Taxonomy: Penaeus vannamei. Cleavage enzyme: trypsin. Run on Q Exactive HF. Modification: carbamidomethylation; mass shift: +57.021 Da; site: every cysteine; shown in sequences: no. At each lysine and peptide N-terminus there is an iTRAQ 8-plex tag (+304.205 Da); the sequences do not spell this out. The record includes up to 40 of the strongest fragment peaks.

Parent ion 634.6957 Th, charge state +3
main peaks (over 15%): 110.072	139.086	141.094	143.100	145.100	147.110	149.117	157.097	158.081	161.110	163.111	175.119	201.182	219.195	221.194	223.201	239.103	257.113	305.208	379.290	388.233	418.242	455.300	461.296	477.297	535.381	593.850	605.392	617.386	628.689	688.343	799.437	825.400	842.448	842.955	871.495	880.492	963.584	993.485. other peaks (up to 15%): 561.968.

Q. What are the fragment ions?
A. 175.119 y1 +R, 388.233 y3 +NV, 688.343 y6 +AND, 825.400 y7 +H, 993.485 y9 +PA, 477.297 b2 +TA, 455.300 b3²⁺ +K, 628.689 precursor-H2O³⁺, 110.072 immonium H

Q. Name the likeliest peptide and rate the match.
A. TAKPAHANDNVR [almost certain]

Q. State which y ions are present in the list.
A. y1, y3, y6, y7 and y9.

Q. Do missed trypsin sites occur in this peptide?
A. It has none.

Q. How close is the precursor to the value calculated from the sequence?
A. Theoretical m/z 634.6970; mass error -2.1 ppm.